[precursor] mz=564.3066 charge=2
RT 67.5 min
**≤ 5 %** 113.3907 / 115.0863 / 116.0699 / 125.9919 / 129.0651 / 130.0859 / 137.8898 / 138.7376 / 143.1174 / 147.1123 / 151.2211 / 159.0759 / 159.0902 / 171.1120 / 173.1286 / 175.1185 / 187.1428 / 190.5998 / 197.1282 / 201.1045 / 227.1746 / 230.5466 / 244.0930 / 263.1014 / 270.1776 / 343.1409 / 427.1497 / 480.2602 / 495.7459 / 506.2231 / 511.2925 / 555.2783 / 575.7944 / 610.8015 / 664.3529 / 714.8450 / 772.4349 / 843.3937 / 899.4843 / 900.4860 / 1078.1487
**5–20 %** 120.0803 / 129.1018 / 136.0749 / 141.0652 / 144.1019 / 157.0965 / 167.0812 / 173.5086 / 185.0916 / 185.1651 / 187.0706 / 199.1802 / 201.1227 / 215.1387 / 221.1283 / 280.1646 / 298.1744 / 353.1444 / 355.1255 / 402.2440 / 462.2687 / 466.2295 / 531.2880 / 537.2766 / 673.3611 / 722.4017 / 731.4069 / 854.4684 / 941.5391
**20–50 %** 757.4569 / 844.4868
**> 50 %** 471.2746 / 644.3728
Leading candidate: ADPSILENLR
Confidence in the match: 99%
Molecular formula: C48H82N14O17 | Bonds covered: 7 of 9 | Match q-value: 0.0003 | Measured neutral mass: 1126.599 Da | Stretches of unproven order: A1-D2, N8-L9
Annotation:
int PS-28: 157.10
a2: 159.08
int PS-18: 167.08
int SI-28: 173.13
y1: 175.12
int PS: 185.09
b2: 187.07
int IL-28: 199.18
int SI: 201.12
int IL: 227.17
int EN: 244.09
int PSI-18: 280.16
int PSI: 298.17
b4-18: 353.14
y3: 402.24
y8-18^2: 462.27
b5-18: 466.23
y8^2: 471.27
y4: 531.29
y5: 644.37
y6: 757.46
y7: 844.49
y8: 941.54

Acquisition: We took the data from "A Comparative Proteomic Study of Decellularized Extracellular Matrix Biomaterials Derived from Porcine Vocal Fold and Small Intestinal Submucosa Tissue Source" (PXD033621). The sample comes from Sus scrofa. Conditions of this sample: material: vocal fold; treatment: decellularized. Protease for the digest: trypsin. Tandem mass spectra were obtained on Orbitrap Fusion.